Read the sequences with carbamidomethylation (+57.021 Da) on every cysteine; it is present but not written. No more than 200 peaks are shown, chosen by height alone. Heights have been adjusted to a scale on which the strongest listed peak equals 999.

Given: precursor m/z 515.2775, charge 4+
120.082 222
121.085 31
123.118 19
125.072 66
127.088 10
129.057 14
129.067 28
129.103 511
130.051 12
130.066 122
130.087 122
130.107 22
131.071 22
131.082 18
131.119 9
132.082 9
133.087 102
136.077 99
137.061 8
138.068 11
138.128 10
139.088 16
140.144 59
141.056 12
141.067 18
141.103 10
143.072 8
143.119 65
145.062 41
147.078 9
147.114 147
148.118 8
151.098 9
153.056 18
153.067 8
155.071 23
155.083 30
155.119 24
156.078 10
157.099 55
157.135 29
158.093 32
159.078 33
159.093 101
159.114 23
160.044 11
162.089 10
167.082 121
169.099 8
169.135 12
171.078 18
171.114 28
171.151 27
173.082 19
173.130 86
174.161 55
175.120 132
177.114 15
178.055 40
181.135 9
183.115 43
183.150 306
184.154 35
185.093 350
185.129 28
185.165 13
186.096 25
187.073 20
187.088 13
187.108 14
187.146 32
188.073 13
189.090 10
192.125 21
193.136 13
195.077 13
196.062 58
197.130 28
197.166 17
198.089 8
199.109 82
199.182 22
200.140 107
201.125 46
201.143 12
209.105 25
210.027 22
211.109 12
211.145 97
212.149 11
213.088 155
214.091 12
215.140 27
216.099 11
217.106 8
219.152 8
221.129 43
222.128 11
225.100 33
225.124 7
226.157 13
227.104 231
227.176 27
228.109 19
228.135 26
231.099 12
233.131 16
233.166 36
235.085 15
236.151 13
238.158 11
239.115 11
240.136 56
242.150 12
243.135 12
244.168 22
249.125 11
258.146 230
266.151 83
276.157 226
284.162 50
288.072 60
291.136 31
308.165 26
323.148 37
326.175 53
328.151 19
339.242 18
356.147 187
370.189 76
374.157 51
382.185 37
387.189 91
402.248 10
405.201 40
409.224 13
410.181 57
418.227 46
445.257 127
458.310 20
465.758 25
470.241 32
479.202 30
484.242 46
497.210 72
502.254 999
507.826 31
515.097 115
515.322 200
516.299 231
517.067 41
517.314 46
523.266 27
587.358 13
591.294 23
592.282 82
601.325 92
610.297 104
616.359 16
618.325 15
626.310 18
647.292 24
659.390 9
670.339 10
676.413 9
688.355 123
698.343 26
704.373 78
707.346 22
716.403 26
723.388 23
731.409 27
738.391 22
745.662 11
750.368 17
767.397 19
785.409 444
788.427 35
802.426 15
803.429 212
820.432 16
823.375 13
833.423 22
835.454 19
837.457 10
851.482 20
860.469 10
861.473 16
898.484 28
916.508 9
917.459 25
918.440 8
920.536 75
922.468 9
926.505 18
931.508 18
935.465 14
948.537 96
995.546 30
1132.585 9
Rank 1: DPLSANHSLKPLPSVPEEK
Confidence in the match: 99%
PTMs: none
Elemental formula: C91H148N24O30
Theoretical neutral mass: 2057.0793 Da
Protein's organism: Homo sapiens
Observed mass: 2057.081 Da
Order taken from the database: D1-P2, S4-A5, N6-L9, P11-L12
Peaks accounted for: y1-H2O at 129.103, y1-NH3 at 130.087, y1 at 147.114, y1 M+1 at 148.118, a2 at 185.093, a2 M+1 at 186.096, b2-H2O at 195.077, b2 at 213.088, b2 M+1 at 214.091, y2-H2O at 258.146, PSV-H2O internal at 266.151, y2 at 276.157, PSV internal at 284.162, b3-H2O at 308.165, ANH internal at 323.148, b3 at 326.175, LKP internal at 339.242, PEE internal at 356.147, y3-H2O at 387.189, y3 at 405.201, SANH internal at 410.181, b5 at 484.242, y4 at 502.254, y5 at 601.325, y6-H2O at 670.339, y6 at 688.355, y7-H2O at 767.397, y7 at 785.409, b9-H2O at 917.459, b9-NH3 at 918.440, b9 at 935.465, y9 at 995.546

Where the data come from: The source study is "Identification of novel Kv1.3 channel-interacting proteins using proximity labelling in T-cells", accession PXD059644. Species: Homo sapiens. Proximity-labelling proteomics to find proteins interacting with the Kv1.3 potassium channel in Jurkat T cells. TurboID was fused to the N or C terminus of Kv1.3, or to a C-terminal fusion lacking the PDZ-binding motif, and stably expressed. Biotinylated proteins (streptavidin pull-down) and whole-cell proteomes were compared with untransduced control cells (n=3 per group). Sample conditions: strain: Jurkat clone E6-1; material: cells; medium: RPMI-1640 with 10% FBS. Enzyme: trypsin. The mass spectrometer was Q Exactive. Processing: isotope clusters collapsed and converted to charge 1; other peaks left as measured.